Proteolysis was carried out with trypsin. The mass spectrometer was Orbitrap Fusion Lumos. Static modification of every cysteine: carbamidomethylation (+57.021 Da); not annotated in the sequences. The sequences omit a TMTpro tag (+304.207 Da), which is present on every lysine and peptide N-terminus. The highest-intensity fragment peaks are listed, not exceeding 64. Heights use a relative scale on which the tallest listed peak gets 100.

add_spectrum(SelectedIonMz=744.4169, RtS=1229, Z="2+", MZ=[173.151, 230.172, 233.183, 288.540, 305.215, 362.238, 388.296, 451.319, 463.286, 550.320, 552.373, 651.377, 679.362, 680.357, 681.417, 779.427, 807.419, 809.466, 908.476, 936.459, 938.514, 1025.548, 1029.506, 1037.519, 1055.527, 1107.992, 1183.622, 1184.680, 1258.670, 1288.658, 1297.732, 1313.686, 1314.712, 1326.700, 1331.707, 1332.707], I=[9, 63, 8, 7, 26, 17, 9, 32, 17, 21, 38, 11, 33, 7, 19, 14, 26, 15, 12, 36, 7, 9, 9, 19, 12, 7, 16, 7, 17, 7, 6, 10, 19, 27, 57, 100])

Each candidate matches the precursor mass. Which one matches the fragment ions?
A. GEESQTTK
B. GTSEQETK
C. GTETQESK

The answer is B, GTSEQETK. b and y ions that find a matching peak: 5 for A, 13 for B and 5 for C.

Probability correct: 99%
Fragment matches: tag ion = 305.215 | b1 = 362.238 | y1 = 451.319 | b2 = 463.286 | b3 = 550.320 | y2 = 552.373 | b4 = 679.362 | y3 = 681.417 | a5 = 779.427 | b5 = 807.419 | y4 = 809.466 | b6 = 936.459 | y5 = 938.514 | y6 = 1025.548 | b7 = 1037.519